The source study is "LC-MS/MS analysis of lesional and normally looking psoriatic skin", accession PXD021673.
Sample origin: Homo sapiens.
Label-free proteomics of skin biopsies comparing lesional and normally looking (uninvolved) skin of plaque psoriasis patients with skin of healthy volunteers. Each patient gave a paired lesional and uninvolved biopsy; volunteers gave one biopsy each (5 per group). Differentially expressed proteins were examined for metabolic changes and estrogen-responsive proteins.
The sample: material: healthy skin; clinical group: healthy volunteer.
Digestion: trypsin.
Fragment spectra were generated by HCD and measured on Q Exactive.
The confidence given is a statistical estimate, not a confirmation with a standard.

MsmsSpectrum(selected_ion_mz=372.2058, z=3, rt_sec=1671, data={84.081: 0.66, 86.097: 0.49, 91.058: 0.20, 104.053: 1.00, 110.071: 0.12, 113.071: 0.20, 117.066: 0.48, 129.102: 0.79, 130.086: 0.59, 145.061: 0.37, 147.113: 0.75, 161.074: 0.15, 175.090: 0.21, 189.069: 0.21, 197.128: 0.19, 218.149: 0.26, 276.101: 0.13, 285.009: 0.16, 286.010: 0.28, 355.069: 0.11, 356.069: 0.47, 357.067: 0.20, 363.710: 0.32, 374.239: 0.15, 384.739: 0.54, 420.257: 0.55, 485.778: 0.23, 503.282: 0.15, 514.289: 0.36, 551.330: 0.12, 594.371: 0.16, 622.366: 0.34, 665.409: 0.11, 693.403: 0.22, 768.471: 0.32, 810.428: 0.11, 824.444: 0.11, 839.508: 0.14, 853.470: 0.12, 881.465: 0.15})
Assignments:
147.113  y1 +K
218.149  y2 +A
768.471  y7
384.739  y7++
839.508  y8 +A
420.257  y8++
485.778  y9++ +M
514.289  y10++ +G
145.061  b2 +SG
276.101  b3 +M
129.102  y1-H2O
130.086  y1-NH3
117.066  a2
161.074  GM-CO internal
189.069  GM internal
551.330  PRPSL internal
622.366  PRPSLA internal
84.081  Imm-K-NH3
86.097  Imm-L/I
104.053  Imm-M
Likeliest peptide: SGMAPRPSLAK
Match probability: 0.99
Formula: C47H83N15O14S; Species: Homo sapiens; Observed mass: 1113.596 Da